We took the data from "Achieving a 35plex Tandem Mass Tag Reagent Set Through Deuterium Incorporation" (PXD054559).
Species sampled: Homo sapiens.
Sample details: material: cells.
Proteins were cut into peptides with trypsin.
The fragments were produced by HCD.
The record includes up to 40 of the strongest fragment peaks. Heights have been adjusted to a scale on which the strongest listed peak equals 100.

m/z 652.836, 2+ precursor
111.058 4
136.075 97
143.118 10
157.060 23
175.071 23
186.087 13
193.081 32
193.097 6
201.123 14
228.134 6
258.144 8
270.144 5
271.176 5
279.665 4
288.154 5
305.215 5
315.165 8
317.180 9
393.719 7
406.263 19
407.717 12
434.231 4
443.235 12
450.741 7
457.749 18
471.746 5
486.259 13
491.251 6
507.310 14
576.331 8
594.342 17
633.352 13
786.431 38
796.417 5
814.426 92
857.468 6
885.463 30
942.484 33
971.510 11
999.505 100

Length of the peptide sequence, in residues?
11 residues in total.

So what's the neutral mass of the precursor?
1303.657 Da [(m/z − 1.00728) × 2].

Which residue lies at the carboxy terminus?
S (serine).

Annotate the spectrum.
193.081 (y2 +SS), 406.263 (b1 +[TMTpro]-T), 507.310 (b2 +T), 594.342 (b3 +S), 814.426 (b5 +GY), 885.463 (b6 +A), 942.484 (b7 +G), 999.505 (b8 +G), 175.071 (y2-H2O), 288.154 (y3-H2O), 576.331 (b3-H2O), 633.352 (b4-H2O), 796.417 (b5-H2O), 786.431 (a5), 857.468 (a6), 971.510 (a8), 186.087 (internal AGG), 201.123 (internal LS), 228.134 (internal GGL), 258.144 (internal GLS), 315.165 (internal GGLS), 136.075 (immonium Y), 305.215 (intact tag)

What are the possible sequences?
[TMTpro]-TTSGYAGGLSS, probability 99%

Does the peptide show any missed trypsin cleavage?
Zero missed sites.

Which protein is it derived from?
Keratin, type II cytoskeletal 8 (KRT8, P05787), residues 415 to 425.

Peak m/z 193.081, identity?
The peak at m/z 193.081 is the ion y2, which here means the last 2 residues (SS), charge 1+.